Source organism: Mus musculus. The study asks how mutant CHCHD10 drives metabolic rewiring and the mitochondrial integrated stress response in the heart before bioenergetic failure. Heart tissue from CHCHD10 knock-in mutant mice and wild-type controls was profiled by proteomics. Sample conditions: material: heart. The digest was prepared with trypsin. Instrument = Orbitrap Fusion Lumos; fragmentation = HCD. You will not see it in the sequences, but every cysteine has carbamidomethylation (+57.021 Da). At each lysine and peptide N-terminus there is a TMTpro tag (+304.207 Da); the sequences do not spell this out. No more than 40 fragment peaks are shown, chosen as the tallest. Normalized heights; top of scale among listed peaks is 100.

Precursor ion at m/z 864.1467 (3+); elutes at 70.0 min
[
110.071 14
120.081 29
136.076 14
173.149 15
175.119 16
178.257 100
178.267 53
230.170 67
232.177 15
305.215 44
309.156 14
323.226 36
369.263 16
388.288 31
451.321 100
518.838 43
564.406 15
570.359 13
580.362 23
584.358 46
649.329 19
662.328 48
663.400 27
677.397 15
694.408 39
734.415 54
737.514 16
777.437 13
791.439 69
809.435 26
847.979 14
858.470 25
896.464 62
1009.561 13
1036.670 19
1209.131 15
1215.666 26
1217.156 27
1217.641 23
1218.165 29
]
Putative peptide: KLGEMWNNLSDNEK
Match confidence: 0.99
Other possibilities: none close
PTMs: only the fixed ones | Bonds covered: 11 of 13 | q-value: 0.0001 | Protein: High mobility group protein B3 (Hmgb3, O54879) | Protein positions: 126-139 | Species: Mus musculus | Precursor neutral mass: 2589.418 Da | Residues the ladder does not order: L2-E4
Assigned peaks:
m/z 451.321: y1
m/z 791.439: b8^2
m/z 896.464: y5
m/z 734.415: b7^2
m/z 584.358: b5^2
m/z 305.215: intact tag
m/z 518.838: b4^2
m/z 694.408: y3
m/z 809.435: y4
m/z 858.470: parent-NH3^3
m/z 580.362: y2
m/z 1036.670: b4
m/z 369.263: b1^2
m/z 737.514: b1
m/z 677.397: b6^2
m/z 847.979: b9^2
m/z 1009.561: y6